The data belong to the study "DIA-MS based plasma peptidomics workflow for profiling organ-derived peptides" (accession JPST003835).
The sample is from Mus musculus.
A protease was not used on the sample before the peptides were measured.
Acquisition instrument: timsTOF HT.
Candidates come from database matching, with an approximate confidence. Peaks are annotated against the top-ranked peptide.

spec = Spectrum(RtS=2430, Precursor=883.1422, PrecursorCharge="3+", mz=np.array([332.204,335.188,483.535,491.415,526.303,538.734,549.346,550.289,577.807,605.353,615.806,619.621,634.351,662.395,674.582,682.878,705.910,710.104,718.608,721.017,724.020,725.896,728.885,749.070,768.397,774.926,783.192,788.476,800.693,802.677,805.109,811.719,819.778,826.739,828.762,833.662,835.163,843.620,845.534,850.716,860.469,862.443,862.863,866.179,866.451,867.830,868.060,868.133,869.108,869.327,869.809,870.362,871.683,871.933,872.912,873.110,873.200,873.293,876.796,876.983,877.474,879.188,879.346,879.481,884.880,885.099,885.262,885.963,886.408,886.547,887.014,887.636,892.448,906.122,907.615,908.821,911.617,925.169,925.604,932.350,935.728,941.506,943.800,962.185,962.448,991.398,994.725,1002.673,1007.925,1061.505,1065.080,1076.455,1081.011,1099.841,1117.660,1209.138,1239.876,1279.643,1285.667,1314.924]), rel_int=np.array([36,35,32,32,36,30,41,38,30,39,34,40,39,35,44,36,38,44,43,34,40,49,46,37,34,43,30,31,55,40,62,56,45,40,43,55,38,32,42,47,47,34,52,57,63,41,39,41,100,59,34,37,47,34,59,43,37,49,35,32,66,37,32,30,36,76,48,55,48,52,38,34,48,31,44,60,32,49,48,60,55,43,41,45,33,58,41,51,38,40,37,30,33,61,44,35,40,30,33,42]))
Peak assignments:
| m/z | ion |
|---|---|
| 877.474 | precursor-NH3(3+) |
| 774.926 | y14(2+) |
| 550.289 | b10(2+) |
| 1065.080 | y20-H2O(2+) |
| 1285.667 | b12 |
| 876.983 | b16(2+) |
Top hit: RTWGLQATNAVSPLKEQIMAFASK (0.45); SGRAGPHRGNATSFVFKQKTITTW (0.15); another sequence or form (0.40)
Measured neutral mass: 2646.405 Da